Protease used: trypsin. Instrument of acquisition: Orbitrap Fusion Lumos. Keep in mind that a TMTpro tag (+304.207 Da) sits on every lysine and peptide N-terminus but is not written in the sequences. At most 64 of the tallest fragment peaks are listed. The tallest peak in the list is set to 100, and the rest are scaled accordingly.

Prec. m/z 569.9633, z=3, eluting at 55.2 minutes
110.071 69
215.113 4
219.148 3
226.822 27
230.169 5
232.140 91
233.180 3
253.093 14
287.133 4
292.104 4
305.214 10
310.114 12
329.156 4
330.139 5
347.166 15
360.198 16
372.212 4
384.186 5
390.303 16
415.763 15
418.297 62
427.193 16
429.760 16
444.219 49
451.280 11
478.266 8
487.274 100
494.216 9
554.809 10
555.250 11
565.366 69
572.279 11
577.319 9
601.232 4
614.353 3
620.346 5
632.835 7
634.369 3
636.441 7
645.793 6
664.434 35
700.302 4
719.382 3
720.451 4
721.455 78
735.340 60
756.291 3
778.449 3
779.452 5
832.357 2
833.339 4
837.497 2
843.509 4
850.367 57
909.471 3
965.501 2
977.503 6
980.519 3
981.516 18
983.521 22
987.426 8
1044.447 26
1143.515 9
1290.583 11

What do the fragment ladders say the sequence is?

The 3+ precursor at m/z 569.9633 corresponds to a neutral mass of 1706.868 Da.

The y ladder begins at 19.018 (water plus a proton) and is read from the C-terminus:
y2 232.140: +213.122 = a gap that may be G + R, or N + V (this step gives no order)
y3 347.166: +115.026 = perhaps D
y4 444.219: +97.053 = P
y5 572.279: +128.060 = Q
y6 735.340: +163.061 = Y
y7 850.367: +115.027 = D
y8 987.426: +137.059 = H
y9 1044.447: +57.021 = G
y10 1143.515: +99.068 = V
y11 1290.583: +147.068 = F
Last y -> MH+ (whole peptide): 417.29 = L/I with the terminal +304.21

b ladder, starting at 1.007 for a proton, read from the N-terminus:
b1 418.297: +417.290 = L/I with the terminal +304.21
b2 565.366: +147.069 = F
b3 664.434: +99.068 = V
b4 721.455: +57.021 = G

Reading, N- to C-terminus: LFVGHDYQP<gap 115.026><gap 213.122> (unresolved stretches are given as masses). I and L are not distinguished.

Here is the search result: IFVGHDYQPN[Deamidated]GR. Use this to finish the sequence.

115.026 = N[Deamidated] (calculated 115.027)
213.122 = GR (calculated 213.123)
Total: 1706.870 Da calculated, 1706.868 Da from the precursor.

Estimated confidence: 0.99
Assignments:
232.140	y2
347.166	y3
444.219	y4
572.279	y5
735.340	y6
850.367	y7
987.426	y8
494.216	y8++
1044.447	y9
1143.515	y10
1290.583	y11
645.793	y11++
418.297	b1
565.366	b2
664.434	b3
721.455	b4
429.760	b5++
487.274	b6++
632.835	b8++
215.113	y2-NH3
329.156	y3-H2O
330.139	y3-NH3
427.193	y4-NH3
555.250	y5-NH3
832.357	y7-H2O
833.339	y7-NH3
478.266	b6-H2O++
390.303	a1
636.441	a3
253.093	internal-HD
310.114	internal-GHD
110.071	imm. H
305.214	tag ion